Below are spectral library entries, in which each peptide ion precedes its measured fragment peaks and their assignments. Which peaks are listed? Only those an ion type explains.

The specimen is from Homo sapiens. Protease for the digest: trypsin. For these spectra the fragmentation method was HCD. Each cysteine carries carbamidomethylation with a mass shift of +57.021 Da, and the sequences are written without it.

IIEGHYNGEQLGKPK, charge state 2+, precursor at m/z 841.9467
(101.072, 6) Q immonium
(110.072, 19) H immonium
(129.102, 83) y1-H2O
(130.087, 7) y1-NH3
(147.113, 22) y1
(186.124, 29) internal-GK
(195.089, 7) internal-GH
(199.181, 39) a2
(226.155, 22) y2-H2O
(227.176, 14) b2
(244.166, 100) y2
(324.130, 10) internal-EGH
(372.261, 7) y3
(429.283, 13) y4
(437.216, 6) internal-IEGH
(522.305, 21) a5
(542.365, 6) y5
(550.299, 17) b5
(635.830, 14) y11²⁺
(664.344, 15) y12²⁺
(713.363, 15) b6
(719.861, 10) y13-H2O²⁺
(728.864, 18) y13²⁺
(785.406, 14) y14²⁺
(827.408, 8) b7
(832.945, 7) parent-H2O²⁺
(833.446, 10) parent-H2O²⁺ iso1
(856.489, 10) y8
(970.531, 19) y9
(1013.471, 14) b9
(1133.595, 27) y10
(1141.525, 21) b10
(1254.609, 15) b11
(1270.656, 6) y11
(1311.631, 13) b12
(1327.678, 10) y12
(1439.727, 17) b13
(1456.715, 10) y13
Confidence in the match: 99%